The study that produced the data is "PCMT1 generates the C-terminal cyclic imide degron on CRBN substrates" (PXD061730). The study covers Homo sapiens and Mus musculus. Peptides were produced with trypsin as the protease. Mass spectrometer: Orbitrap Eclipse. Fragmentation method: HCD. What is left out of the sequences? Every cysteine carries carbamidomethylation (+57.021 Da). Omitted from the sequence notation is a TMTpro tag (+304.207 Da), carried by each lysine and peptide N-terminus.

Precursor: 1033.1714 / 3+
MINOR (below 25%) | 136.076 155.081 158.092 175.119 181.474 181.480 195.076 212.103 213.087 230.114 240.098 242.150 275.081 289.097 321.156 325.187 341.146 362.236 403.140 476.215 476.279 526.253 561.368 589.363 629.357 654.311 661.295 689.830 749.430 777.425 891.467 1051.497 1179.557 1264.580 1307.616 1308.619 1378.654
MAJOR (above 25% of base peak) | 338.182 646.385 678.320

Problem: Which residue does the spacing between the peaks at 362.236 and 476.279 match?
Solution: The gap is 114.043, which matches asparagine (N), residue mass 114.043.

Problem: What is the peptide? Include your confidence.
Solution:
  GNLGMNCQQALQTLIQETDPGADYR | 0.99

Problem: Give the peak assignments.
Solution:
136.076 immonium Y
155.081 int(PG)
158.092 y1-NH3
175.119 y1
212.103 int(QT-H2O)
213.087 int(DP)
230.114 int(QT)
242.150 int(LQ)
275.081 int(NC)
289.097 int(CQ)
321.156 y2-NH3
338.182 y2
341.146 int(DPGA)
362.236 b1
403.140 int(NCQ)
476.279 b2
561.368 a3
589.363 b3
629.357 b4-NH3
646.385 b4
661.295 y6-NH3
678.320 y6
749.430 a5
777.425 b5
891.467 b6
1051.497 b7
1179.557 b8
1264.580 y11
1307.616 b9
1308.619 b9 13C
1378.654 b10

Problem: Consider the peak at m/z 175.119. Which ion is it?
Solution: m/z 175.119 = y1; the last residue (R), charge 1+.

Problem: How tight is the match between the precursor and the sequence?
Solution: The error is -0.2 ppm, given a calculated m/z of 1033.1716.

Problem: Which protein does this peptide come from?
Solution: Golgi apparatus protein 1 (GLG1, Q92896, Homo sapiens), residues 474 to 498 (not unique: other genes encoding it, 1).

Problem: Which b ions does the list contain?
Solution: b1, b2, b3, b4, b5, b6, b7, b8, b9 and b10.